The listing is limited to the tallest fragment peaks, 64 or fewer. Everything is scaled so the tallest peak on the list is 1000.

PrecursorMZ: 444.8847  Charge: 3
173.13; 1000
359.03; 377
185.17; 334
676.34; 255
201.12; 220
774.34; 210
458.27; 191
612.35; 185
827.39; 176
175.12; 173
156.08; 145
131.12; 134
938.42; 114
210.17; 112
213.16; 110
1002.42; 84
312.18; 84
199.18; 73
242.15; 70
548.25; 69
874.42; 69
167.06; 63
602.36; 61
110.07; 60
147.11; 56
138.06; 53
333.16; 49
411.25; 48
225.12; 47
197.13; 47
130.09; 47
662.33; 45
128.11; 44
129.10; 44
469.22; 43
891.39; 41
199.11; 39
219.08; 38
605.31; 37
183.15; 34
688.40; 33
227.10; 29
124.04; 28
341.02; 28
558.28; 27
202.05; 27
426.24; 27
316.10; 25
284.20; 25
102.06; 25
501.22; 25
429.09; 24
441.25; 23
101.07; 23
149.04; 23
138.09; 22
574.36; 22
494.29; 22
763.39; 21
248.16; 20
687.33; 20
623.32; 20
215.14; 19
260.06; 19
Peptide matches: {"SLLQGM(ox)EM(ox)VHR": 0.99}
Molecular formula: C54H93N17O18S2; Precursor mass error: -0.2 ppm; Matched intensity: 36%; Backbone bonds with an ion: 7 of 10; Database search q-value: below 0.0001; Organism: Bacillus subtilis
Assignments:
175.12,y1
312.18,y2
411.25,y3
558.28,y4
687.33,y5
891.39,y7
201.12,b2
494.29,y4-CH4SO
827.39,y7-CH4SO
1002.42,y8-NH3
501.22,y8-H2O 2+
173.13,a2
101.07,imm Q
102.06,imm E
110.07,imm H

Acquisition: Biological source: Bacillus subtilis subsp. subtilis str. 168. Peptides were produced with trypsin as the protease. Instrument used: Q Exactive.